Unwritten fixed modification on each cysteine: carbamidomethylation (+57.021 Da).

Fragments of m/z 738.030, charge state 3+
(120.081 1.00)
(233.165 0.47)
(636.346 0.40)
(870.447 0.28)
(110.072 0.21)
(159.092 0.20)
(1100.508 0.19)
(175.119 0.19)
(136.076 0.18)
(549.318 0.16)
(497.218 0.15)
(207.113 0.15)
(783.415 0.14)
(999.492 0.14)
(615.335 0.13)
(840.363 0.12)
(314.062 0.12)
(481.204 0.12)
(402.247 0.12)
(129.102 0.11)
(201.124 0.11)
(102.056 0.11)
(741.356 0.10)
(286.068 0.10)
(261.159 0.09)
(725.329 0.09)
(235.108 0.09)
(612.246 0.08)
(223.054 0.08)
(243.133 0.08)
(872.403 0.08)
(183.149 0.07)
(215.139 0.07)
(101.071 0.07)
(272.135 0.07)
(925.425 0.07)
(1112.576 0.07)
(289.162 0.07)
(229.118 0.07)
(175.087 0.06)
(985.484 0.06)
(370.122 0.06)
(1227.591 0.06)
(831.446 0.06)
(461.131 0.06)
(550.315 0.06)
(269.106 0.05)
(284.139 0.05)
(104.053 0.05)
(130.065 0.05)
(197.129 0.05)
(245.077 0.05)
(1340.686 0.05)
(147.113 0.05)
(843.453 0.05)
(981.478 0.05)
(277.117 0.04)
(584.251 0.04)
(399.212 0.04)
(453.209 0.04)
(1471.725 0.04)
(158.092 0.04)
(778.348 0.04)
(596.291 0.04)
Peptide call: FIDEVHMLDIESFSFLNR
Estimated confidence: 0.99
Elemental formula: C101H150N24O30S
Calculated monoisotopic mass: 2211.0670 Da
Intensity explained: 70%
Cleavages seen: 13 of 17
Protein: RuvB-like 2 (RUVBL2, Q9Y230)
Position in protein: 297-314
Taxon: Homo sapiens
Ions assigned:
(120.081 1.00) (F immonium)
(233.165 0.47) (a2)
(636.346 0.40) (y5)
(870.447 0.28) (y7)
(110.072 0.21) (H immonium)
(159.092 0.20) (none)
(1100.508 0.19) (b9)
(175.119 0.19) (y1)
(136.076 0.18) (none)
(549.318 0.16) (y4)
(497.218 0.15) (internal-EVHM)
(207.113 0.15) (internal-SF-CO)
(783.415 0.14) (y6)
(999.492 0.14) (y8)
(615.335 0.13) (none)
(840.363 0.12) (none)
(314.062 0.12) (none)
(481.204 0.12) (internal-DEVH)
(402.247 0.12) (y3)
(129.102 0.11) (none)
(201.124 0.11) (internal-ID-CO)
(102.056 0.11) (E immonium)
(741.356 0.10) (b6)
(286.068 0.10) (none)
(261.159 0.09) (b2)
(725.329 0.09) (none)
(235.108 0.09) (internal-SF)
(612.246 0.08) (none)
(223.054 0.08) (none)
(243.133 0.08) (internal-IE)
(872.403 0.08) (b7)
(183.149 0.07) (none)
(215.139 0.07) (internal-IE-CO)
(101.071 0.07) (none)
(272.135 0.07) (y2-NH3)
(925.425 0.07) (none)
(1112.576 0.07) (y9)
(289.162 0.07) (y2)
(229.118 0.07) (internal-ID)
(175.087 0.06) (none)
(985.484 0.06) (b8)
(370.122 0.06) (none)
(1227.591 0.06) (y10)
(831.446 0.06) (none)
(461.131 0.06) (none)
(550.315 0.06) (none)
(269.106 0.05) (internal-HM)
(284.139 0.05) (none)
(104.053 0.05) (M immonium)
(130.065 0.05) (none)
(197.129 0.05) (none)
(245.077 0.05) (internal-DE)
(1340.686 0.05) (y11)
(147.113 0.05) (none)
(843.453 0.05) (none)
(981.478 0.05) (y8-H2O)
(277.117 0.04) (none)
(584.251 0.04) (none)
(399.212 0.04) (none)
(453.209 0.04) (none)
(1471.725 0.04) (y12)
(158.092 0.04) (y1-NH3)
(778.348 0.04) (none)
(596.291 0.04) (none)

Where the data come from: The sample comes from Homo sapiens. Conditions of this sample: material: ejaculated spermatozoa. Fragmentation technique: HCD.